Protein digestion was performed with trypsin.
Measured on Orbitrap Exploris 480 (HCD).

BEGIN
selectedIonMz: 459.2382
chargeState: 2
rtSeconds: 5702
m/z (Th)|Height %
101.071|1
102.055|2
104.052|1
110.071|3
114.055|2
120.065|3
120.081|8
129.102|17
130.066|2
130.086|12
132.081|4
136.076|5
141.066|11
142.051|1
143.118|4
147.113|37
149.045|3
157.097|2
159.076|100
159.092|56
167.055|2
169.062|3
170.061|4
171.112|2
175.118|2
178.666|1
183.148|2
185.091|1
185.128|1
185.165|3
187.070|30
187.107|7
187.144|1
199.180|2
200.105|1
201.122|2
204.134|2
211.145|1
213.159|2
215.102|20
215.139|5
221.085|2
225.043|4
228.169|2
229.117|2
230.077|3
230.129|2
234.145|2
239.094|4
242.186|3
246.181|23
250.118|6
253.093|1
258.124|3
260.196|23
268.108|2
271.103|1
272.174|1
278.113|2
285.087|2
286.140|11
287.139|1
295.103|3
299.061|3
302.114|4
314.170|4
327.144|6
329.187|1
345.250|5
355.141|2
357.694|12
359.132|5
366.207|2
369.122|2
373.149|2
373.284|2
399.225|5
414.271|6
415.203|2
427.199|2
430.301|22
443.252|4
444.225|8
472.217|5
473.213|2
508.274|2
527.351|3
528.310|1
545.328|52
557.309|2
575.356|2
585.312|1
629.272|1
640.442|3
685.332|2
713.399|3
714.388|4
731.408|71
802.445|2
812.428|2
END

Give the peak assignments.
147.113 y1 +K | 260.196 y2 +L | 373.284 y3 +I | 430.301 y4 +G | 545.328 y5 +D | 731.408 y6 +W | 366.207 y6++ | 802.445 y7 +A | 187.070 b2 +DA | 373.149 b3 +W | 129.102 y1-H2O | 130.086 y1-NH3 | 242.186 y2-H2O | 713.399 y6-H2O | 714.388 y6-NH3 | 357.694 y6-NH3++ | 169.062 b2-H2O | 355.141 b3-H2O | 159.076 a2 | 143.118 GI-CO internal | 171.112 GI internal | 230.129 AW-CO internal | 258.124 AW internal | 286.140 DGI internal | 302.114 WD internal | 359.132 WDG internal | 399.225 DGIL internal | 472.217 WDGI internal | 159.092 imm. W

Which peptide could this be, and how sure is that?
DAWDGILK (near certain, 99%)

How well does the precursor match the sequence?
A theoretical m/z of 459.2400 puts the error at -3.9 ppm.